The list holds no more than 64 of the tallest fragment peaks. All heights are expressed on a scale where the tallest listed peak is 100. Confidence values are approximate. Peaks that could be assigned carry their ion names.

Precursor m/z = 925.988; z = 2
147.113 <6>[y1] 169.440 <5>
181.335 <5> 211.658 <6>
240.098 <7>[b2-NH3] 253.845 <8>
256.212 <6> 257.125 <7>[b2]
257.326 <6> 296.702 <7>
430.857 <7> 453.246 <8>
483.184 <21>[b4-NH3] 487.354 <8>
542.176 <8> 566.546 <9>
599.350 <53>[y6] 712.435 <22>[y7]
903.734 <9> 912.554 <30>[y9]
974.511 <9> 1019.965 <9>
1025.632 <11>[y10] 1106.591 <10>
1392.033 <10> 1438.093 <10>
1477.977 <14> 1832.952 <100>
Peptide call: QQQDYYLSILGPANIK
Estimated confidence: 0.90
Monoisotopic mass: 1849.9574 Da
Intensity explained: 38%
Bonds covered: 6 of 15
Stretches of unproven order: Q3-Y6, S8-I9, G11-I15

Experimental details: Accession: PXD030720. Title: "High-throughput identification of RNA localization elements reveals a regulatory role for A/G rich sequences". Source organism: Mus musculus. Experimental condition: material: RNA pull-down eluate from differentiated neuronal cell lysate; extract: desthiobiotinylated RNA affinity purification. Proteins were proteolysed with trypsin. These spectra were measured on Q Exactive HF. These are deconvoluted peaks, so an ion of higher charge, the precursor included, can appear at its 1+ m/z.